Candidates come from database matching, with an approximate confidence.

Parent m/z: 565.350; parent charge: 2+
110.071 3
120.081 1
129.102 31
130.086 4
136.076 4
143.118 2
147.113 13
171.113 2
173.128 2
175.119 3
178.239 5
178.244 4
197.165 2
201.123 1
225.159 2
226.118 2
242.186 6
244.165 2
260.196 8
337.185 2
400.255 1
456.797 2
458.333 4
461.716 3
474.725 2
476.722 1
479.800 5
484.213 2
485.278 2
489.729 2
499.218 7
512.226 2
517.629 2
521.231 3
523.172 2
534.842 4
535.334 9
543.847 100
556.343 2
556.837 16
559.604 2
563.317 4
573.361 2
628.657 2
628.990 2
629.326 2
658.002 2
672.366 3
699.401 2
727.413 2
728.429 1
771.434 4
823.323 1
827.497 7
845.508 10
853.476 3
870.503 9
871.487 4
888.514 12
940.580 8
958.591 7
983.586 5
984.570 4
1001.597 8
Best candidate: K[Carbamyl]LGSKDVVIK
Match probability: 0.65
Competing matches: [Carbamyl]-KLGSKDVVIK (prob. 0.15); KLGSK[Carbamyl]DVVIK (prob. 0.10)
Localization is not certain.
Measured neutral mass: 1128.685 Da
Peak annotations (best match): y1-H2O (129.102); p-NH3 2+ (556.837); y1 (147.113); y8 (845.508); b8 (870.503); y2 (260.196); y9-H2O (940.580); y8-H2O (827.497); y9 (958.591); y2-H2O (242.186); b9 (983.586); y9 2+ (479.800); y1-NH3 (130.086); b7 (771.434); y4 (458.333); b8-NH3 (853.476); b6 (672.366); y5 (573.361); p-H2O 2+ (556.343)

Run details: Sample organism: Homo sapiens. Experimental condition: material: post mortem brain cortex. The protease here was trypsin. Instrument: Orbitrap Fusion Lumos; fragmentation: HCD.